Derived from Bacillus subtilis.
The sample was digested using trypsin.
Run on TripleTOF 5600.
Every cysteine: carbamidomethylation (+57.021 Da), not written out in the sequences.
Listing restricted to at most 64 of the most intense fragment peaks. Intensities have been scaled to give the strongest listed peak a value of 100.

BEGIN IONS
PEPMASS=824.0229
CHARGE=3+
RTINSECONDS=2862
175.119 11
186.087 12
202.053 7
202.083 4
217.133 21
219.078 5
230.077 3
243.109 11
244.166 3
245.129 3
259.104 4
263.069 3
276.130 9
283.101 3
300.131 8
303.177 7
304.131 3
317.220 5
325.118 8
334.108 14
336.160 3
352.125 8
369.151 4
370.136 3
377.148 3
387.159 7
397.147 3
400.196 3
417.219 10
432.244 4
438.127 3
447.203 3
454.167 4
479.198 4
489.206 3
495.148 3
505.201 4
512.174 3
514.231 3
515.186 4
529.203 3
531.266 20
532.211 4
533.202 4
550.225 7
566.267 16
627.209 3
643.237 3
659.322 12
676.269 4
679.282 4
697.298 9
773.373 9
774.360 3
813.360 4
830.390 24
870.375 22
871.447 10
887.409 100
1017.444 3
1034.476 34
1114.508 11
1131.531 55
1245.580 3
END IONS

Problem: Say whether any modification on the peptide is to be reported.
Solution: Nope.

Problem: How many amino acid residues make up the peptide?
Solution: Residues: 24.

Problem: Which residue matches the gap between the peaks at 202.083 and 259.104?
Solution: Delta = 57.021; match: glycine (G) (residue mass 57.021).

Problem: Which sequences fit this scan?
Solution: SGGGQYFGGGQNDNPFGGNQNNQR [secure]

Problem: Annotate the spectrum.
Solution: 175.119 (y1); 186.087 (internal GQ); 202.083 (b3); 217.133 (internal PF-28); 230.077 (internal ND); 243.109 (internal QN); 245.129 (internal PF); 259.104 (b4); 300.131 (internal GQN); 303.177 (y2); 369.151 (b5-18); 370.136 (b5-17); 387.159 (b5); 400.196 (y3-17); 417.219 (y3); 514.231 (y4-17); 531.266 (y4); 532.211 (b6-18); 533.202 (b6-17); 550.225 (b6); 566.267 (y10(2+)); 659.322 (y5); 679.282 (b7-18); 697.298 (b7); 773.373 (y6); 813.360 (y7-17); 830.390 (y7); 870.375 (y8-17); 887.409 (y8); 1017.444 (y9-17); 1034.476 (y9); 1114.508 (y10-17); 1131.531 (y10); 1245.580 (y11)

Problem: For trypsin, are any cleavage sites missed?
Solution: None.